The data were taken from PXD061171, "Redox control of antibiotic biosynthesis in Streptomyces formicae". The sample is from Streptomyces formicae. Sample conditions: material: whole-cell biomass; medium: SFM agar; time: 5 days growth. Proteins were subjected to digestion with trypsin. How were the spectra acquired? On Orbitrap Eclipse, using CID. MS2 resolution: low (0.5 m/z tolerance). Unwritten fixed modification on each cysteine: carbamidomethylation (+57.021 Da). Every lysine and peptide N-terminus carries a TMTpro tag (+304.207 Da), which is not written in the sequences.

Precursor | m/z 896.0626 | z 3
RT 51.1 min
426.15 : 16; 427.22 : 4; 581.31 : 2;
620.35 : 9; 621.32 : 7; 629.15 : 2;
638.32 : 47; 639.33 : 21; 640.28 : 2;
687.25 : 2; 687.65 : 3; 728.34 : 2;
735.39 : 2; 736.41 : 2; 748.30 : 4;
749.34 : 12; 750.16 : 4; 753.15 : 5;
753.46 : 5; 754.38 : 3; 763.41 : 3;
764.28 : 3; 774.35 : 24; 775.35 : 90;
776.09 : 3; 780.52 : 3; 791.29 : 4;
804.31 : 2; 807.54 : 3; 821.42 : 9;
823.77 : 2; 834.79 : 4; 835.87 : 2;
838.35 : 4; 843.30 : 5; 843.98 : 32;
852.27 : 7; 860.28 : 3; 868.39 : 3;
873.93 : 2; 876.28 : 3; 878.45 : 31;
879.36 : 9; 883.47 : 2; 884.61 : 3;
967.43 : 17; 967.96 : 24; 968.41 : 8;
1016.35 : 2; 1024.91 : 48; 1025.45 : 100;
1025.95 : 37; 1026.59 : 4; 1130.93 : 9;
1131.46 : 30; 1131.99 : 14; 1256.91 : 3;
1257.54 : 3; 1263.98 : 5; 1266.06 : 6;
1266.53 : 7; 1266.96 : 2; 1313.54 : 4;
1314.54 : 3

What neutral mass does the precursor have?
With 1.00728 as the proton mass, (m/z − 1.00728) × 3 = 2685.166 Da.

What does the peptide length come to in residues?
The peptide is 19 residues long.

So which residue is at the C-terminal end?
Arginine [R].

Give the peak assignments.
y3 = 426.15, y5 = 638.32, y6 = 753.46, y7 = 868.39, b5 = 883.47, b9 = 1313.54, b14++ = 1024.91, b16++ = 1131.46, y5-H2O = 620.35, y3 13C = 427.22, b9 13C = 1314.54

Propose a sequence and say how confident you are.
YAQSEEEGDRWYDDPDHNR, probability 0.99

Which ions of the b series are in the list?
b5, b9, b14 and b16.

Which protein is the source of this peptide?
Succinate dehydrogenase flavoprotein subunit (KY5_5206c, A0A291QFH3), residues 301 to 319.